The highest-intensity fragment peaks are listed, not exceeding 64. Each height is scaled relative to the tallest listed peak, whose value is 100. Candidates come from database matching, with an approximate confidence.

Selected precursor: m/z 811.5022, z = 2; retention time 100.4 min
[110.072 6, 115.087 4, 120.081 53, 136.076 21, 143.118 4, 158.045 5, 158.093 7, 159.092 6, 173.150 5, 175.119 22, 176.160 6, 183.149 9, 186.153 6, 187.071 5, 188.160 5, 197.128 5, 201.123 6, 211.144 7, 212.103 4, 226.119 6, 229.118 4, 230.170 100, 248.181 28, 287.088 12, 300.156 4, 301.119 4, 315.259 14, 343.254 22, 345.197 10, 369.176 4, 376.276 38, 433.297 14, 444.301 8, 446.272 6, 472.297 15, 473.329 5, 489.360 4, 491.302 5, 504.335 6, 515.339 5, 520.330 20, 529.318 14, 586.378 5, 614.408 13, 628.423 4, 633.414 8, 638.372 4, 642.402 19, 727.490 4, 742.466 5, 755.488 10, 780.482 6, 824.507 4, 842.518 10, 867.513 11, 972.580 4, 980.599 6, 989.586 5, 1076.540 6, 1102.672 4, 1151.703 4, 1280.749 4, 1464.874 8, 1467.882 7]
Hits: {"(+229.16)-LEGLLSFISGK(+229.16)": "very high"}
Modified residues: a TMT 6/10/11-plex tag on the N-terminus and a TMT 6/10/11-plex tag on K11
Calculated mass: 1620.9856 Da
Intensity explained: 60%
Cleavages seen: 10 of 10
Order not fixed by the main ion series: none
Peak identities:
mz,ion
120.081,immonium F
187.071,internal-EG
201.123,internal-LS
230.170,intact tag
300.156,internal-EGL
315.259,a1
343.254,b1
376.276,y1
433.297,y2
444.301,a2
472.297,b2
520.330,y3
529.318,b3
614.408,a4
633.414,y4
642.402,b4
727.490,a5
755.488,b5
780.482,y5
824.507,b6-H2O
842.518,b6
867.513,y6
980.599,y7
989.586,b7
1102.672,b8

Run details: The sample under study is from Synechococcus elongatus PCC 7942 = FACHB-805. Proteomic analysis of a Synechococcus elongatus PCC 7942 strain engineered for inducible sucrose secretion, to see how sucrose export changes the proteome. Samples were TMT-labelled and pooled, so the single run holds several conditions mixed together. Experimental condition: strain: PCC 7942. Protease for the digest: trypsin. MS/MS acquired on Q Exactive HF.